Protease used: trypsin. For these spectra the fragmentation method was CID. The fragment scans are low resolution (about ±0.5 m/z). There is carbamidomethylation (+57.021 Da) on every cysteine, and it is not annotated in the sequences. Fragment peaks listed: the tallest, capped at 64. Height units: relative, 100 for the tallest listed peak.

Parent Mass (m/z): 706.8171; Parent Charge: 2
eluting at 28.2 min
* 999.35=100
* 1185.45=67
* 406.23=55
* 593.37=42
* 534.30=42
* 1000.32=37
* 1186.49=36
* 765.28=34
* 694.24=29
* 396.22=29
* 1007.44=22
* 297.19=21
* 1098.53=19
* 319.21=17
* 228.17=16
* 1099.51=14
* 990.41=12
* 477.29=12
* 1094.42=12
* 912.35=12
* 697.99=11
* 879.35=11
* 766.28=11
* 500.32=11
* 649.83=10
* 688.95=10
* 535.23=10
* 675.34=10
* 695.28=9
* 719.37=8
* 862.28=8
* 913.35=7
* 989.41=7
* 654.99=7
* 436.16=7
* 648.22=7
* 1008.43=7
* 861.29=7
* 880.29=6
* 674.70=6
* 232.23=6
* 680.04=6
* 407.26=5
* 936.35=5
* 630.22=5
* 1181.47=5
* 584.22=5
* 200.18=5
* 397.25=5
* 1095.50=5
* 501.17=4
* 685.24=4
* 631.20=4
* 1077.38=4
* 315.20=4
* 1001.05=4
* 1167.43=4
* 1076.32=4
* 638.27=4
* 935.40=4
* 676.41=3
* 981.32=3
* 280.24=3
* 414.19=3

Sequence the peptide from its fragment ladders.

The neutral mass calculated from the precursor m/z 706.8171 and charge 2+ is 1411.620 Da.

With water plus a proton (19.018) as the starting point, the y ladder from the C-terminus reads:
y2 232.23: +213.21 = tentatively G + R, or N + V, order unknown
y3 319.21: +86.98 = S
y4 406.23: +87.02 = S
y5 477.29: +71.06 = A
y6 534.30: +57.01 = G
y7 694.24: +159.94 = C(+57.02)
y8 765.28: +71.04 = A
y9 912.35: +147.07 = a gap consistent with F, or M(+15.99)
y10 999.35: +87.00 = S
y11 1098.53: +99.18 = V
y12 1185.45: +86.92 = S
The whole peptide (MH+) lies 227.18 above the last y ion, matching tentatively A + R, or K/Q + V, or L/I + N, order unknown

b series | from N-terminus | start H+ (1.007):
b2 228.17: +227.16 = tentatively A + R, or K/Q + V, or L/I + N, order unknown
b3 315.20: +87.03 = S
b4 414.19: +98.99 = V
b6 648.22: +234.03 = tentatively A + Y, or F + S, or H + P, or M(+15.99) + S, order unknown
b7 719.37: +71.15 = A
b8 879.35: +159.98 = C(+57.02)
b9 936.35: +57.00 = G
b10 1007.44: +71.09 = A
b11 1094.42: +86.98 = S
b12 1181.47: +87.05 = S
Taking water and the last b ion from MH+ leaves 213.15 = tentatively G + R, or N + V, order unknown

Combined: [gap 227.16]SVS[gap 147.07]ACGASS[gap 213.21]. These steps give only the mass of each gap.

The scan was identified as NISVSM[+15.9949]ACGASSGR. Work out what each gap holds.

NI accounts for the 227.16 gap (calc. 227.127).
M[+15.9949] accounts for the 147.07 gap (calc. 147.035).
GR accounts for the 213.21 gap (calc. 213.123).
Total: 1411.618 Da calculated, 1411.620 Da from the precursor.

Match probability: 99%
Identified fragments: y2 (232.23); y3 (319.21); y4 (406.23); y5 (477.29); y6 (534.30); y7 (694.24); y8 (765.28); y9 (912.35); y10 (999.35); y10++ (500.32); y11 (1098.53); y12 (1185.45); y12++ (593.37); y13++ (649.83); b2 (228.17); b3 (315.20); b4 (414.19); b6 (648.22); b7 (719.37); b8 (879.35); b9 (936.35); b10 (1007.44); b11 (1094.42); b12 (1181.47); y10-H2O (981.32); y12-H2O (1167.43); b3-H2O (297.19); b4-H2O (396.22); b6-H2O (630.22); b8-H2O (861.29); b8-NH3 (862.28); b10-H2O (989.41); b10-NH3 (990.41); b11-NH3 (1077.38); a2 (200.18); prec-H2O++ (697.99); y4 isotope (407.26); y6 isotope (535.23); y7 isotope (695.28); y8 isotope (766.28); b8 isotope (880.29); y9 isotope (913.35); y10 isotope (1000.32); b10 isotope (1008.43); b11 isotope (1095.50); y11 isotope (1099.51); y12 isotope (1186.49)